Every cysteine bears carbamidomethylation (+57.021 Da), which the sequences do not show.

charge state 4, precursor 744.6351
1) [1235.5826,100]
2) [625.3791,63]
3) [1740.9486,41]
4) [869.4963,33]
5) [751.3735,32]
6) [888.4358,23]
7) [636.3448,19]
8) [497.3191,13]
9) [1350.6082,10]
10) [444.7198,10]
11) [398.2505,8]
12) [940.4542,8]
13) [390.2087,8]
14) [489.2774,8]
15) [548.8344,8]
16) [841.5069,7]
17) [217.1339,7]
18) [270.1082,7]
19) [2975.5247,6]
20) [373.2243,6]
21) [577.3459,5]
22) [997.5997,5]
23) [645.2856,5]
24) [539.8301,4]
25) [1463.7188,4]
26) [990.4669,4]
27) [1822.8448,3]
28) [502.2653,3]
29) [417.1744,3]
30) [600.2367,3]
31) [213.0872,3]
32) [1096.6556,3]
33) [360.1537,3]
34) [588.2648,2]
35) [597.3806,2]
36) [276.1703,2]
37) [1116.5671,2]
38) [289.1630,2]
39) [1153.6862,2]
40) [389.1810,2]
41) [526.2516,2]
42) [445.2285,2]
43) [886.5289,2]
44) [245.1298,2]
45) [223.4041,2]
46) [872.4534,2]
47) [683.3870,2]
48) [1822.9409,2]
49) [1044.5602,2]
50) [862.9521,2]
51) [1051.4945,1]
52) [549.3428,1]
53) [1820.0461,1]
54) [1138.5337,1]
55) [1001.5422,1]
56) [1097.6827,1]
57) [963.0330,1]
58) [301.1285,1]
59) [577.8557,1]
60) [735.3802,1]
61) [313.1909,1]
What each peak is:
ion	m/z
y3	289.1630
y4	390.2087
y5	489.2774
y6	636.3448
y7	751.3735
y8	888.4358
y8++	444.7198
y9	1051.4945
y9++	526.2516
y10	1138.5337
y11	1235.5826
y12	1350.6082
y16	1822.8448
b4	398.2505
b5	497.3191
b6	625.3791
b6++	313.1909
b8	869.4963
b9	997.5997
b10	1096.6556
b10++	548.8344
b11	1153.6862
b11++	577.3459
b13++	683.3870
b16	1740.9486
b19++	1044.5602
b10-H2O++	539.8301
a6	597.3806
a8	841.5069
precursor	2975.5247
int(PD)	213.0872
int(PF-CO)	217.1339
int(PF)	245.1298
int(GPD)	270.1082
int(FK)	276.1703
int(YH)	301.1285
int(PDF)	360.1537
int(PFK)	373.2243
int(GPDF)	417.1744
int(PDFID)	588.2648
Best hit: RGLAVQPFKVGPDFIDPSYHDFVTGGR
Confidence in the match: 99%
Modified residues: none; Formula: C137H203N37O38; Precursor error: +0.8 ppm; Backbone bonds with an ion: 18 of 26; Protein match: Cobyrinate a,c-diamide synthase (cbiA, A0A060HGA2); Protein's organism: Nitrososphaera viennensis

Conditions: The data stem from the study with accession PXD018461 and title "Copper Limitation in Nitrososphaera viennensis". Organism: Nitrososphaera viennensis EN76. Conditions of this sample: strain: EN76; material: cells; treatment: copper limitation (TETA chelator); time: 13 days; extract: TRIzol protein extract. Digestion protease: trypsin. Spectra were acquired on Q Exactive Plus. Multiply charged fragments may be listed at their singly charged m/z, since the data were charge-deconvoluted.